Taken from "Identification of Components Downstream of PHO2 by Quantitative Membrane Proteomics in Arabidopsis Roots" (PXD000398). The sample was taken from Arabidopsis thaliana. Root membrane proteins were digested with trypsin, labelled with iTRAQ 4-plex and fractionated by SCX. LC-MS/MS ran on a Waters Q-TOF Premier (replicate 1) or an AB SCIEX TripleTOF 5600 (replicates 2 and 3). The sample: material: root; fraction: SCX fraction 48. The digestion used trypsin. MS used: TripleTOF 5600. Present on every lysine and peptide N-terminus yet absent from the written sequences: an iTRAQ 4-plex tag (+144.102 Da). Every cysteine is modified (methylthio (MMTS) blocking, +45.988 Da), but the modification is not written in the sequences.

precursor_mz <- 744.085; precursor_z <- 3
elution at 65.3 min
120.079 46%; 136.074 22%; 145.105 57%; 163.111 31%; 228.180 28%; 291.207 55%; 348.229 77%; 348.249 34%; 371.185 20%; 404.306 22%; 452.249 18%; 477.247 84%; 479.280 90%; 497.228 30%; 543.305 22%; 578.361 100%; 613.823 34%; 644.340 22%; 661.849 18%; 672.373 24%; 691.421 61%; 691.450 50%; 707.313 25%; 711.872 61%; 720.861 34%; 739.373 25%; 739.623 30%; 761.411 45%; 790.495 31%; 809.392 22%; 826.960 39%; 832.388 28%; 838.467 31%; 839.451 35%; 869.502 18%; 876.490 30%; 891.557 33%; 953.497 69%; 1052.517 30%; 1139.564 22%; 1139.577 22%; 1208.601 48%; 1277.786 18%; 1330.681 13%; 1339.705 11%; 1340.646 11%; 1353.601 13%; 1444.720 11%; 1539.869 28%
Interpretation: YKEEDVSSLTVLVMGK (prob. 99%)
Mods: only the fixed ones
Theoretical neutral mass: 2229.2292 Da
Cleavages seen: 10 of 15
From protein: Translocase of chloroplast 34, chloroplastic (TOC34, Q38906)
Residues: 31-46
Protein's organism: Arabidopsis thaliana
Measured neutral mass: 2229.233 Da
Fragment annotation:
mz,ion
479.280,y3
691.421,y5
790.495,y6
891.557,y7
1277.786,y11
761.411,y13++
838.467,b4
953.497,b5
477.247,b5++
1139.577,b7
613.823,b8++
1339.705,b9
826.960,b12++
876.490,b13++
1208.601,b8-H2O
661.849,b9-NH3++
711.872,b10-H2O++
136.074,imm(Y)